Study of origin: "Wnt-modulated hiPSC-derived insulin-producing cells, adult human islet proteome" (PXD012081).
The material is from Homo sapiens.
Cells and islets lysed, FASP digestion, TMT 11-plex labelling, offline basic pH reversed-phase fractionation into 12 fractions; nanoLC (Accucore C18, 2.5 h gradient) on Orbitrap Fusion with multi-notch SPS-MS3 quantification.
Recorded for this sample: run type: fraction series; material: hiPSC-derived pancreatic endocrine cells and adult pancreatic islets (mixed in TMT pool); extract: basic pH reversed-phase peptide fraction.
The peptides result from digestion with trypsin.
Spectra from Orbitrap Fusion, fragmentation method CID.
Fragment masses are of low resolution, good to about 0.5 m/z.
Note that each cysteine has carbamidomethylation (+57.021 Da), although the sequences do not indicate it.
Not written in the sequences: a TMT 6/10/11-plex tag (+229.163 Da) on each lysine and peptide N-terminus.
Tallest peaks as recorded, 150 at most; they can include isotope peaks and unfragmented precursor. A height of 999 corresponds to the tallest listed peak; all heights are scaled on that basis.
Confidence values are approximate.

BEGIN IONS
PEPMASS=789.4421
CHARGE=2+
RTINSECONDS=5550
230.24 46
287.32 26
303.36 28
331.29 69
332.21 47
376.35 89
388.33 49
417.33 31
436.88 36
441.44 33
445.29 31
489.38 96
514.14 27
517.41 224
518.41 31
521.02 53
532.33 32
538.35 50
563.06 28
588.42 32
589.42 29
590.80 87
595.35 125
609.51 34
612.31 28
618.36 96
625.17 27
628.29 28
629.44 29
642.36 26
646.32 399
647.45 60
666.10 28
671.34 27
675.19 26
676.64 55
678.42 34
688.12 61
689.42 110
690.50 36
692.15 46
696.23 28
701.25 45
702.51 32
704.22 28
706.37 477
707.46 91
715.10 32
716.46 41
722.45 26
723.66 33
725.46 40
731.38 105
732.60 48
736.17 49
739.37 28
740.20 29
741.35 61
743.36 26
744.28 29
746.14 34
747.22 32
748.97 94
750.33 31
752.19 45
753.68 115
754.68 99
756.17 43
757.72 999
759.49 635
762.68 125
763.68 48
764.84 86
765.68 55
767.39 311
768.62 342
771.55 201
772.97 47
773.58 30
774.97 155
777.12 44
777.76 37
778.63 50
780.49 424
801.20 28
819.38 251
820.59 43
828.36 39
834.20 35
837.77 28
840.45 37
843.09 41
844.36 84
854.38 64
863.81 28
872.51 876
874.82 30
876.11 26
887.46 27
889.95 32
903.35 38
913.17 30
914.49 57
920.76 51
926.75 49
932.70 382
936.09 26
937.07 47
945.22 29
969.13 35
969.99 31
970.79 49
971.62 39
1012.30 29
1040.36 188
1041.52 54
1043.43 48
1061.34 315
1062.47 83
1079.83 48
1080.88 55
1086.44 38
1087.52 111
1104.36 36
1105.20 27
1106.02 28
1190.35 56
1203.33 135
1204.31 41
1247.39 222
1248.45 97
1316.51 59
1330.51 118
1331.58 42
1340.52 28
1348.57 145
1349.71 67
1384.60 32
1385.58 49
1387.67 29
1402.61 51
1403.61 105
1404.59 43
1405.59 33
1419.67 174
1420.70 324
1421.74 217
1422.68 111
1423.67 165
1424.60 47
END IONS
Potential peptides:
  TGEEILPAYLSR, 99%
PTMs: only the fixed ones
Molecular formula: C68[13C]4H117N16[15N]O22
Explained intensity: 40%
Cleavages seen: 8 of 11
Source protein: Ral GTPase-activating protein subunit beta (RALGAPB, Q86X10)
Protein positions: 529-540
Taxon: Homo sapiens
Observed mass: 1576.870 Da
Order taken from the database: P7-A8, Y9-S11
Fragment annotation:
y4 538.35
y6 +PA 706.37
y7 +L 819.38
y8 +I 932.70
y9 +E 1061.34
b1 +T 331.29
b2 +G 388.33
b3 +E 517.41
b4 +E 646.32
b5 +I 759.49
b6 +L 872.51
b8 +PA 1040.36
b11 +YLS 1403.61
y6-17 689.42
y8-18 914.49
b4-18 628.29
b5-18 741.35
b6-18 854.38
a3 489.38
a4 618.36
a5 731.38
parent-18(2+) 780.49
b3 M+1 518.41
b4 M+1 647.45
y6-17 M+1 690.50
y6 M+1 707.46
b8 M+1 1041.52
y9 M+1 1062.47
b11 M+1 1404.59